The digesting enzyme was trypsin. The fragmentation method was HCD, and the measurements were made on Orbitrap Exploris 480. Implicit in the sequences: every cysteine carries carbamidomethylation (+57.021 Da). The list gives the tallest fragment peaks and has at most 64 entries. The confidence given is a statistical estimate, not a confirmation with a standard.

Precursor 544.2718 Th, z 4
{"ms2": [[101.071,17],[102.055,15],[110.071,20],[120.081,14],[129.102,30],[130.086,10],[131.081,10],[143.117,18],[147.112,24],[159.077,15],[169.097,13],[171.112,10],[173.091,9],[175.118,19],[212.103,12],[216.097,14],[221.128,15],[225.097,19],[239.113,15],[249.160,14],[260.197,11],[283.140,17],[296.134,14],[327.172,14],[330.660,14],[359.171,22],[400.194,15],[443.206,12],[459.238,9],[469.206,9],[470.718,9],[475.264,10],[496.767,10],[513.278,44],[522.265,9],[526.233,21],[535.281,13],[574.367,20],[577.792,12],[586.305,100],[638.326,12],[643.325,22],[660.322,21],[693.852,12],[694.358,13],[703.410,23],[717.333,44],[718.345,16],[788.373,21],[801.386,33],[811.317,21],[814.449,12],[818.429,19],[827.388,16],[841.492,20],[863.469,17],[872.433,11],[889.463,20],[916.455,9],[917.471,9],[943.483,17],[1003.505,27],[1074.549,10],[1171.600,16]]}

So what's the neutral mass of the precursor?
2173.058 Da, i.e. (m/z − 1.00728) × 4.

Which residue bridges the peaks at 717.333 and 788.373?
The peaks are 71.040 apart, matching alanine (A) with residue mass 71.037.

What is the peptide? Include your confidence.
NREIM[Oxidation]GATNPANADEGTIRK, very high

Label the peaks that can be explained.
{"102.055": "E immonium", "129.102": "y1-H2O", "130.086": "y1-NH3", "131.081": "int GT-CO", "147.112": "y1", "159.077": "int GT", "169.097": "int PA", "173.091": "int AT", "212.103": "int NP", "216.097": "int TN", "283.140": "int NPA", "330.660": "b5++", "359.171": "b6++", "400.194": "b3", "469.206": "int PANAD", "513.278": "b4", "574.367": "y5", "577.792": "y11-NH3++", "586.305": "y11++", "643.325": "y12++", "660.322": "b5", "693.852": "y13++", "694.358": "y13++ M+1", "703.410": "y6", "717.333": "b6", "788.373": "b7", "818.429": "y7", "872.433": "y8-NH3", "889.463": "y8", "1003.505": "y9", "1074.549": "y10", "1171.600": "y11"}